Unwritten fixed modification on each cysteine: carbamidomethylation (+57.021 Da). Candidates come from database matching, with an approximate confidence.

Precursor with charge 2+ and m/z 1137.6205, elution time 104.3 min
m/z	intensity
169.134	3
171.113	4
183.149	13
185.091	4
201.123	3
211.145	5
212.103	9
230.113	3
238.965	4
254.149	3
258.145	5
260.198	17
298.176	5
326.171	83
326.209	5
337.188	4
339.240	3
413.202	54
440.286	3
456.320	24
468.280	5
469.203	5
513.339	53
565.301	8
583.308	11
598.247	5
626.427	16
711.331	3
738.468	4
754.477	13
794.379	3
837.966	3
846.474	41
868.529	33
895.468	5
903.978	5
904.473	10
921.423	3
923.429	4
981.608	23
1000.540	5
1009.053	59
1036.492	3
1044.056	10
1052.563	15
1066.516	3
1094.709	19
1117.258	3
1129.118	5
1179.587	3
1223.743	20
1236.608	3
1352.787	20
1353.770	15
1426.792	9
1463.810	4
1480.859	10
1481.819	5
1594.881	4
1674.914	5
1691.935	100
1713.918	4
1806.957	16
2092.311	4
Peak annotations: {"171.113": "b2", "183.149": "internal PL-CO", "185.091": "internal SP", "201.123": "internal IS", "211.145": "internal PL", "212.103": "internal PN", "254.149": "internal GPV", "258.145": "b3", "260.198": "y2", "298.176": "internal ISP", "326.171": "internal PLD", "337.188": "b4-H2O", "413.202": "internal SPLD", "440.286": "a5", "456.320": "y4", "468.280": "b5", "469.203": "internal PNQE", "513.339": "y5", "565.301": "b6-H2O", "583.308": "b6", "598.247": "internal PNQEE", "626.427": "y6", "711.331": "internal PNQEEL", "754.477": "y7", "837.966": "y15-NH3²⁺", "846.474": "y15²⁺", "868.529": "y8", "895.468": "y16-NH3²⁺", "903.978": "y16²⁺", "904.473": "y16²⁺ 13C", "981.608": "y9", "1000.540": "y18-NH3²⁺", "1009.053": "y18²⁺", "1044.056": "y19-NH3²⁺", "1052.563": "y19²⁺", "1094.709": "y10", "1129.118": "precursor-NH3²⁺", "1223.743": "y11", "1352.787": "y12", "1463.810": "y13-NH3", "1480.859": "y13", "1594.881": "y14", "1674.914": "y15-NH3", "1691.935": "y15", "1806.957": "y16"}
Proposed peptide: GISPLDPNQEELLNQLGPVLK
Certainty: almost certain, 99%
Chemical formula: C101H168N26O33 | Calculated mass: 2273.2267 Da | Backbone bonds with an ion: 16 of 20 | Protein: Ankyrin repeat protein 1 (GL50803_0014859, A8B5K6) | Taxon: Giardia intestinalis | Observed mass: 2273.226 Da | Residues the ladder does not order: G1-I2, P4-L5, P18-V19, L20-K21

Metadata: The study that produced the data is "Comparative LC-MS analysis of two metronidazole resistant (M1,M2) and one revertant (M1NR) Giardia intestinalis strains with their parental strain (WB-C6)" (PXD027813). The sample derives from Giardia lamblia ATCC 50803. Conditions of this sample: material: trophozoite cells; medium: TYI-S-33; strain: WB-C6; genotype: parental, metronidazole sensitive. Peptides were produced with trypsin as the protease. Recorded with HCD fragmentation (instrument: Q Exactive Plus).